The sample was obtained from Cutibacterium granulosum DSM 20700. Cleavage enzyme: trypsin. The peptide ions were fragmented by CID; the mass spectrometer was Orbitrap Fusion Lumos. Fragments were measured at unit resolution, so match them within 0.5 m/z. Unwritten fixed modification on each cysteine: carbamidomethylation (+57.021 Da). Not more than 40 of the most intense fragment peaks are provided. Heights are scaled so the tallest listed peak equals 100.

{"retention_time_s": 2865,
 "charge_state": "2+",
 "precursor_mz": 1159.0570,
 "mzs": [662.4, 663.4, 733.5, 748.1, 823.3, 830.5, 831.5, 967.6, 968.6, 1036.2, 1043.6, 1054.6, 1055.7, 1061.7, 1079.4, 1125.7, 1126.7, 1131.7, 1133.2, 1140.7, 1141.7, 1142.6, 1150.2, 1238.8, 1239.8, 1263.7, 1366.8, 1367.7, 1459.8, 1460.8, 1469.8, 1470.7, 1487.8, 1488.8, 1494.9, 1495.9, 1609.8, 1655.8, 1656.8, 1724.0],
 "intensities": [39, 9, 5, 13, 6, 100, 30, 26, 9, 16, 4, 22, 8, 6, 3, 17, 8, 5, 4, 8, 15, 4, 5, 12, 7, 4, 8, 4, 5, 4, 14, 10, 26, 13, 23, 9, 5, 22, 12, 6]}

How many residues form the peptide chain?
Length: 22 residues.

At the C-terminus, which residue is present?
R, that is, arginine.

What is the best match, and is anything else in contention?
MDAYLNDGAQLASHPAPGVYAR
Assignment confidence: confident, 99%
Alternatives: nothing close

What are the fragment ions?
662.4 [y6]; 733.5 [y7]; 830.5 [y8]; 967.6 [y9]; 1054.6 [y10]; 1125.7 [y11]; 1238.8 [y12]; 1366.8 [y13]; 1494.9 [y15]; 748.1 [y15++]; 1609.8 [y16]; 1724.0 [y17]; 1036.2 [y20++]; 823.3 [b7]; 1079.4 [b10]; 1263.7 [b12]; 1487.8 [b14]; 1655.8 [b16]; 1061.7 [b10-H2O]; 1469.8 [b14-H2O]; 1459.8 [a14]; 1150.2 [p-H2O++]; 663.4 [y6 iso1]; 831.5 [y8 iso1]; 968.6 [y9 iso1]; 1055.7 [y10 iso1]; 1126.7 [y11 iso1]; 1239.8 [y12 iso1]; 1367.7 [y13 iso1]; 1488.8 [b14 iso1]; 1495.9 [y15 iso1]; 1656.8 [b16 iso1]